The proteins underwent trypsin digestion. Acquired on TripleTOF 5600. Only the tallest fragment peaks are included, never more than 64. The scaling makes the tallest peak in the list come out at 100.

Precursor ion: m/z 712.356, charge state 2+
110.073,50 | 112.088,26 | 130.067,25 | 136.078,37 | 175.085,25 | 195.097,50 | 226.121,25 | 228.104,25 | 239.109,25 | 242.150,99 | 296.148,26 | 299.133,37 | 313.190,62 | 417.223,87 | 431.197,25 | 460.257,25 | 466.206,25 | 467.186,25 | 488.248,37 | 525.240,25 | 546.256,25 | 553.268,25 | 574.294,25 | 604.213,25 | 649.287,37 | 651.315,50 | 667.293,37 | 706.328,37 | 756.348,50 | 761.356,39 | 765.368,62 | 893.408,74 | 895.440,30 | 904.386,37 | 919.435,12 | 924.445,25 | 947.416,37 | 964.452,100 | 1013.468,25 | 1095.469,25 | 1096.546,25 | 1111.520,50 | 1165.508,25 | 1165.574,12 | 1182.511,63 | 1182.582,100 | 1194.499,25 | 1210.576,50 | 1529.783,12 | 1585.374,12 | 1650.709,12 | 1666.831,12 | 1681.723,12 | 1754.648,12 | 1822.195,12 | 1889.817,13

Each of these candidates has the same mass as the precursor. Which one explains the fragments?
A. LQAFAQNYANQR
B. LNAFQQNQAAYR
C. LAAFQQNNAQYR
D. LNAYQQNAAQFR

Choice A (LQAFAQNYANQR).

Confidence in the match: 99%
Fragment ions: 112.09 -> imm. R-NH3 | 136.08 -> imm. Y | 242.15 -> b2 | 313.19 -> b3 | 417.22 -> y3 | 460.26 -> b4 | 488.25 -> y4 | 651.32 -> y5 | 765.37 -> y6 | 893.41 -> y7 | 919.44 -> b8-NH3 | 947.42 -> y8-NH3 | 964.45 -> y8 | 1111.52 -> y9 | 1182.58 -> y10